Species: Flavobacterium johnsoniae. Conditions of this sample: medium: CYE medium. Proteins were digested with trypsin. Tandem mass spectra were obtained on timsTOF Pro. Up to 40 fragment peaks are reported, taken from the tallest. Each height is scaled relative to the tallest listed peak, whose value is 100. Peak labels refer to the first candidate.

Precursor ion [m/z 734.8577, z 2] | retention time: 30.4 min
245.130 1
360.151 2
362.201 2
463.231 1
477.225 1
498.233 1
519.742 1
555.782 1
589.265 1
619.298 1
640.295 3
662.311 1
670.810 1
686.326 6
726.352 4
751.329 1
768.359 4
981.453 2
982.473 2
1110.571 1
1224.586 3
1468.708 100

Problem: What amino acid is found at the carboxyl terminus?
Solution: Lysine [K].

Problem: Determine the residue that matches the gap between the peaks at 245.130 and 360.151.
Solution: Subtraction gives 115.021, which matches the residue mass of aspartate (D) (115.027).

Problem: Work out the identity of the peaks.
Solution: 362.201 y4 | 477.225 y5 | 640.295 y6 | 768.359 y7 | 981.453 y9 | 1224.586 y11 | 686.326 y12²⁺ | 245.130 b2 | 360.151 b3 | 751.329 y7-NH3 | 589.265 b10-NH3²⁺ | 726.352 parent-NH3²⁺

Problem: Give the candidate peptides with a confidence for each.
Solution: PFDKNVQYDSAGK (confidence 0.99)

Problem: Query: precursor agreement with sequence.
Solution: With a calculated m/z of 734.8570, the error comes to +1.0 ppm.

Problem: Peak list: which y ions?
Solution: y4, y5, y6, y7, y9, y11 and y12.

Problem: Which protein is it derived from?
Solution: Outer membrane receptor for ferrienterochelin and colicins (SAMN05444388_108106, A0A1M5RDD6), residues 702 to 714.